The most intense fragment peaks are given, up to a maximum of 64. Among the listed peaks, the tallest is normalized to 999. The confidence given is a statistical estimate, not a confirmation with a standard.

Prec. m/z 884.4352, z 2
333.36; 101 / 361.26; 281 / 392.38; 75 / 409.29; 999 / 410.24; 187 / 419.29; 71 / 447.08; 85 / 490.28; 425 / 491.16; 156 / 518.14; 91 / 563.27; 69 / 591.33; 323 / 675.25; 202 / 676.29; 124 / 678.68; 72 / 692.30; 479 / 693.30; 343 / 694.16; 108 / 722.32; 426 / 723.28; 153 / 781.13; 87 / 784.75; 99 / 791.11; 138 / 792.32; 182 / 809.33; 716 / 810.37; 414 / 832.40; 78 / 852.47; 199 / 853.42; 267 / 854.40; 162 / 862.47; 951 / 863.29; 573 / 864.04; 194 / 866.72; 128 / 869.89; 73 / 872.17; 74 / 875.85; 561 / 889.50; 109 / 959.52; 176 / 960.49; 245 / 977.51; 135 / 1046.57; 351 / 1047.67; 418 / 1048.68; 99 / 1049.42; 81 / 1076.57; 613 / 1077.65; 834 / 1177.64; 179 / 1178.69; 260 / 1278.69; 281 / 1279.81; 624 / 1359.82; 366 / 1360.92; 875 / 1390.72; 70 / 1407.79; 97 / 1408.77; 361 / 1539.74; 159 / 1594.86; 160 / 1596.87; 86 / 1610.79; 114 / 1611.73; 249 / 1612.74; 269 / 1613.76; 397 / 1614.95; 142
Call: [TMT6plex]-METMSAPVPADYAR
Estimated confidence: 99%
Next best: -
PTMs: a TMT 6/10/11-plex tag on the N-terminus | Calculated mass: 1766.8534 Da | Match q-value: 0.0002 | Protein match: Nuclear protein localization protein 4 (PAPYR_5351, A0ABQ8UJ45) | Measured neutral mass: 1766.856 Da | Order not shown by the fragments: A6-P7, P9-D11, Y12-R14
Fragment assignments: {"409.29": "y3", "692.30": "y6", "1046.57": "y10", "1177.64": "y11", "1278.69": "y12", "1407.79": "y13", "361.26": "b1", "490.28": "b2", "591.33": "b3", "722.32": "b4", "809.33": "b5", "977.51": "b7", "1076.57": "b8", "1359.82": "b11", "392.38": "y3-17", "675.25": "y6-17", "1390.72": "y13-17", "862.47": "b6-18", "333.36": "a1", "563.27": "a3", "852.47": "a6", "959.52": "y9 or b7-18", "875.85": "parent-18^2+", "410.24": "y3 13C", "491.16": "b2 13C", "723.28": "b4 13C", "810.37": "b5 13C", "863.29": "b6-18 13C"}

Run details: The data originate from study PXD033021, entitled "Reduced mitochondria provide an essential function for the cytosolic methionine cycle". The sample under study is from Paratrimastix pyriformis. Conditions of this sample: material: cells; tmt channels: differential centrifugation subcellular fractions (LOPIT). Protein digestion was performed with trypsin. Spectra were recorded on Orbitrap Fusion using CID fragmentation. MS2 resolution: low (0.5 m/z tolerance).